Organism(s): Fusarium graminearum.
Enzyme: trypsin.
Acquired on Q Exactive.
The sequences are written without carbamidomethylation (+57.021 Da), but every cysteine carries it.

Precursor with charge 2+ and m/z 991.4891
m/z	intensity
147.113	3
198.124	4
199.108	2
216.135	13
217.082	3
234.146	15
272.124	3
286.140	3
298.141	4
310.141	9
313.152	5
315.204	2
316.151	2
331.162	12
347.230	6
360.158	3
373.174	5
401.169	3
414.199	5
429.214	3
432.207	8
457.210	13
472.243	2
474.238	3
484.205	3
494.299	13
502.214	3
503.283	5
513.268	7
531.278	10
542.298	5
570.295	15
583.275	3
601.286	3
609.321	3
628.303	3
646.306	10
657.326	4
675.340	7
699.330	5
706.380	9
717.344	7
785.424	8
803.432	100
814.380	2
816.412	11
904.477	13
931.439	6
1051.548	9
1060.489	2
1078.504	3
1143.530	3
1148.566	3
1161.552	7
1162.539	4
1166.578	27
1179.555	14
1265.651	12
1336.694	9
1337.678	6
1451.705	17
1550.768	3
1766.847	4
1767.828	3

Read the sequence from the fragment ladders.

The precursor's neutral mass is 1980.964 Da, given m/z 991.4891 and charge 2+.

Here is the y series, read from the C-terminus and starting from water plus a proton (19.018):
y1 147.113: +128.095 = K
y2 234.146: +87.033 = S
y3 347.230: +113.084 = L/I
y4 494.299: +147.069 = F
y5 609.321: +115.022 = D
y6 706.380: +97.059 = P
y7 803.432: +97.052 = P
y8 904.477: +101.045 = T
y9 1051.548: +147.071 = F
y10 1166.578: +115.030 = D
y11 1265.651: +99.073 = V
y12 1336.694: +71.043 = A
y13 1451.705: +115.011 = D
y14 1550.768: +99.063 = V
y16 1766.847: +216.079 = a gap that fits D + T, or E + S (order open)
Delta (MH+ - last y): 215.12 = a gap that fits K + S (order open)

In the b series, reading runs from the N-terminus and begins at a proton (1.007):
b2 216.135: +215.128 = a gap that fits K + S (order open)
b3 331.162: +115.027 = D
b4 432.207: +101.045 = T
b5 531.278: +99.071 = V
b6 646.306: +115.028 = D
b7 717.344: +71.038 = A
b8 816.412: +99.068 = V
b9 931.439: +115.027 = D
b10 1078.504: +147.065 = F
b11 1179.555: +101.051 = T

That gives [215.128 Da]DTVDAVDFTPPDFLSK; these steps do not settle the rest. I and L are not distinguished.

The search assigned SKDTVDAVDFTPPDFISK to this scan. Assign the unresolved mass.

Gap 215.128 -> SK (215.127)
Its calculated mass is 1980.968 Da, and the precursor gives 1980.964.

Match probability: 0.99
Fragment matches: y1 at 147.113 | b2-H2O at 198.124 | b2-NH3 at 199.108 | b2 at 216.135 | DT internal at 217.082 | y2 at 234.146 | VDA internal at 286.140 | DTV-H2O internal at 298.141 | PPD internal at 310.141 | b3-H2O at 313.152 | DTV internal at 316.151 | b3 at 331.162 | y3 at 347.230 | PDF internal at 360.158 | DAVD internal at 401.169 | b4-H2O at 414.199 | b4 at 432.207 | PPDF internal at 457.210 | y4 at 494.299 | a5 at 503.283 | b5-H2O at 513.268 | b5 at 531.278 | PPDFI internal at 570.295 | y5 at 609.321 | b6-H2O at 628.303 | b6 at 646.306 | PPDFIS internal at 657.326 | b7-H2O at 699.330 | y6 at 706.380 | b7 at 717.344 | y7-H2O at 785.424 | y7 at 803.432 | b8 at 816.412 | y8 at 904.477 | b9 at 931.439 | y9 at 1051.548 | b10-H2O at 1060.489 | b10 at 1078.504 | y10-H2O at 1148.566 | b11-H2O at 1161.552 | b11-NH3 at 1162.539 | y10 at 1166.578 | b11 at 1179.555 | y11 at 1265.651 | y12 at 1336.694 | y13 at 1451.705 | y14 at 1550.768 | y16 at 1766.847